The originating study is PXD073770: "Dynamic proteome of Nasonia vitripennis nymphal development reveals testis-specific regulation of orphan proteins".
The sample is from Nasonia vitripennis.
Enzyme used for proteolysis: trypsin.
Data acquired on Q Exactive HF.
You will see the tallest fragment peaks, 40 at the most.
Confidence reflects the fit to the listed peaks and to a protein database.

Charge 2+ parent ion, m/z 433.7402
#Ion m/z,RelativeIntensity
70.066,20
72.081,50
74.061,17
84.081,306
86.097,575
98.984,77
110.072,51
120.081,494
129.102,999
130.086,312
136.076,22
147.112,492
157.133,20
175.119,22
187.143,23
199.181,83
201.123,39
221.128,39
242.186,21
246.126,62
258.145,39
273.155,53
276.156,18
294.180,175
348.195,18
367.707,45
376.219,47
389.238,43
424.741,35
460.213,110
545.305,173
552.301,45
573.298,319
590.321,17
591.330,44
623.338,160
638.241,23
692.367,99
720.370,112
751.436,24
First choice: SRESIFK (confidence 0.98)
Mods: none; Formula: C38H63N11O12; Precursor error: +0.1 ppm; Precursor neutral mass: 865.466 Da; Residues the ladder does not order: S1-R2, E3-S4
Ions assigned:
129.102 → y1-H2O
86.097 → immonium L/I
120.081 → immonium F
147.112 → y1
573.298 → b5
130.086 → y1-NH3
84.081 → immonium K-NH3
294.180 → y2
545.305 → a5
623.338 → y5
720.370 → b6
460.213 → b4
692.367 → a6
201.123 → int(SI)